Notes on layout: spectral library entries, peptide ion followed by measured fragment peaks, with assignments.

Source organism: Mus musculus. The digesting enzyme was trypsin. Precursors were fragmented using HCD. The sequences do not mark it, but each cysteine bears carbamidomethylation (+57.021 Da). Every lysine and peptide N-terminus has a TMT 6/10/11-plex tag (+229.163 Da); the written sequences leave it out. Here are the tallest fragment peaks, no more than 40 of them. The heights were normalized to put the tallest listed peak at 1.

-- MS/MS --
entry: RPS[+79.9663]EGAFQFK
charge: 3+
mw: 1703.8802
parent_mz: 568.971
#mz | norm. int. | assignment
101.072 | 0.14 | immonium Q
110.072 | 0.08 | 
120.081 | 1.00 | immonium F
165.103 | 0.08 | 
193.640 | 0.09 | b1^2
230.171 | 0.42 | cleaved tag
242.166 | 0.08 | b2^2
276.677 | 0.35 | b3-H3PO4^2
317.201 | 0.08 | 
327.201 | 0.24 | 
332.685 | 0.08 | 
341.199 | 0.23 | b4-H3PO4^2
344.250 | 0.14 | 
369.246 | 0.15 | 
369.710 | 0.27 | b5-H3PO4^2
376.277 | 0.54 | y1
386.274 | 0.12 | b1
391.230 | 0.35 | y4-NH3^2
400.236 | 0.09 | 
405.229 | 0.11 | b6-H3PO4^2
418.698 | 0.17 | b5^2
464.765 | 0.23 | 
473.771 | 0.10 | 
478.762 | 0.09 | b7-H3PO4^2
487.275 | 0.12 | 
523.346 | 0.62 | y2
528.795 | 0.13 | 
530.635 | 0.11 | 
536.310 | 0.59 | precursor-H3PO4^3
542.314 | 0.32 | 
542.793 | 0.13 | b8-H3PO4^2
634.378 | 0.26 | y3-NH3
651.404 | 0.22 | y3
721.385 | 0.11 | 
725.397 | 0.13 | 
781.453 | 0.11 | y4-NH3
792.421 | 0.12 | 
798.474 | 0.15 | y4
809.448 | 0.07 | b6-H3PO4
928.522 | 0.10 | 
Reliability: 99%

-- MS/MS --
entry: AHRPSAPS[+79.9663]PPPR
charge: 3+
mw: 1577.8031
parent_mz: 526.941
#mz | norm. int. | assignment
110.072 | 0.10 | immonium H
112.088 | 0.25 | immonium R-NH3
115.087 | 0.10 | 
136.076 | 0.12 | 
167.082 | 0.14 | 
175.120 | 0.32 | y1
230.171 | 0.09 | cleaved tag
250.680 | 0.10 | 
255.146 | 0.12 | y2-NH3
272.172 | 0.11 | y2
289.175 | 0.14 | b3-NH3^2
297.688 | 0.19 | b3^2
352.198 | 0.16 | y3-NH3
362.213 | 0.52 | 
369.226 | 0.20 | y3
372.212 | 0.15 | 
381.217 | 0.11 | b5-NH3^2
389.731 | 0.11 | b5^2
411.252 | 0.36 | 
425.249 | 0.23 | b6^2
438.268 | 0.11 | b2
449.253 | 0.10 | y4-NH3
466.279 | 0.74 | y4
473.777 | 0.11 | b7^2
486.272 | 0.11 | 
488.600 | 0.16 | 
490.278 | 0.10 | 
494.284 | 0.81 | precursor-H3PO4^3
494.602 | 0.30 | 
500.286 | 0.66 | 
508.287 | 1.00 | b8-H3PO4^2
517.292 | 0.22 | 
577.342 | 0.18 | b3-NH3
632.357 | 0.16 | y6-H3PO4
662.358 | 0.10 | 
671.365 | 0.10 | 
685.333 | 0.15 | 
869.415 | 0.11 | 
870.419 | 0.16 | 
887.476 | 0.24 | y9-H3PO4
Reliability: 99%

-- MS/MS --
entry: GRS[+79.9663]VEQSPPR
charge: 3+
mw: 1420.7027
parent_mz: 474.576
#mz | norm. int. | assignment
101.072 | 0.16 | immonium Q
102.056 | 0.17 | immonium E
112.088 | 0.20 | immonium R-NH3
115.087 | 0.11 | 
175.120 | 0.47 | y1
212.140 | 0.16 | 
222.151 | 0.46 | b2^2
230.171 | 0.13 | cleaved tag
251.669 | 0.21 | 
255.146 | 0.19 | y2-NH3
256.661 | 0.57 | b3-H3PO4^2
272.172 | 0.17 | y2
283.685 | 0.26 | 
291.653 | 0.28 | 
305.650 | 0.24 | b3^2
306.196 | 0.14 | b4-H3PO4^2
309.192 | 0.12 | 
352.199 | 0.38 | y3-NH3
365.725 | 0.14 | 
369.226 | 0.34 | y3
370.718 | 0.15 | b5-H3PO4^2
379.722 | 0.13 | 
419.706 | 0.11 | b5^2
426.268 | 0.11 | b2-NH3
434.747 | 0.14 | b6-H3PO4^2
441.917 | 0.78 | precursor-H3PO4^3
443.752 | 0.16 | 
447.921 | 1.00 | 
456.257 | 0.37 | y4
464.265 | 0.18 | 
469.258 | 0.12 | 
478.263 | 0.35 | b7-H3PO4^2
487.268 | 0.15 | 
495.290 | 0.17 | 
584.315 | 0.35 | y5
594.316 | 0.11 | 
594.359 | 0.13 | 
695.347 | 0.12 | y6-H2O
713.358 | 0.16 | y6
812.428 | 0.12 | y7
Reliability: 99%

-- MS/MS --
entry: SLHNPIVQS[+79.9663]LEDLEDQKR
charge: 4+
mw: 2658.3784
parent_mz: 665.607
#mz | norm. int. | assignment
110.072 | 0.92 | immonium H
136.076 | 0.39 | 
175.119 | 0.16 | y1
183.150 | 0.38 | internal-PI-CO
211.145 | 0.22 | internal-PI
220.631 | 0.05 | 
230.171 | 0.28 | cleaved tag
266.151 | 0.09 | 
270.109 | 0.10 | 
270.179 | 0.11 | 
284.177 | 0.51 | b3^2
317.204 | 0.18 | b1
318.688 | 0.05 | 
327.203 | 0.07 | 
330.723 | 0.16 | y3^2
341.198 | 1.00 | b4^2
358.229 | 0.11 | 
389.725 | 0.38 | b5^2
402.293 | 0.18 | a2
430.287 | 0.65 | b2
432.269 | 0.11 | 
509.300 | 0.28 | y6^2
526.320 | 0.21 | 
539.352 | 0.11 | a3
566.814 | 0.11 | y7^2
567.348 | 0.33 | b3
631.335 | 0.10 | y8^2
660.438 | 0.10 | y3
681.391 | 0.27 | b4
688.379 | 0.05 | 
722.386 | 0.10 | y10-H3PO4^2
722.888 | 0.13 | y10-H3PO4^2 M+1
777.903 | 0.16 | 
786.416 | 0.09 | y11-H3PO4^2
786.917 | 0.12 | y11-H3PO4^2 M+1
795.421 | 0.14 | 
835.950 | 0.23 | y12-H3PO4^2
845.452 | 0.09 | 
866.459 | 0.08 | 
867.462 | 0.13 | 
Reliability: 99%

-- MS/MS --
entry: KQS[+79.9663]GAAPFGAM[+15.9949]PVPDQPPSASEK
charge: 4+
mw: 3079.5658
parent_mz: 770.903
#mz | norm. int. | assignment
101.072 | 0.23 | immonium Q
110.072 | 0.25 | 
169.134 | 1.00 | 
181.098 | 0.16 | 
185.093 | 0.13 | internal-PS
213.088 | 0.24 | internal-PD
230.114 | 0.13 | 
230.171 | 0.85 | cleaved tag
248.181 | 0.24 | 
302.151 | 0.17 | internal-PFG
341.146 | 0.30 | internal-PDQ
373.188 | 0.15 | internal-APFG
376.277 | 0.46 | y1
392.758 | 0.15 | b3-H3PO4^2
472.768 | 0.55 | y7^2
473.329 | 0.18 | 
492.309 | 0.38 | b6-H3PO4^2
505.319 | 0.12 | y2
505.778 | 0.24 | b5^2
530.352 | 0.14 | 
541.296 | 0.90 | b6^2
592.351 | 0.25 | y3
600.370 | 0.13 | 
642.879 | 0.47 | b9-H3PO4^2
664.400 | 0.21 | 
678.398 | 0.42 | b10-H3PO4^2
687.905 | 0.14 | 
691.867 | 0.59 | b9^2
713.388 | 0.20 | 
719.916 | 0.13 | 
727.384 | 0.59 | b10^2
750.422 | 0.21 | y5
751.914 | 0.16 | b11-H3PO4^2
768.899 | 0.13 | 
800.907 | 0.15 | b11^2
847.475 | 0.45 | y6
944.528 | 0.55 | y7
983.608 | 0.16 | b6-H3PO4
1055.562 | 0.14 | y8-NH3
1284.669 | 0.33 | y10
Reliability: 99%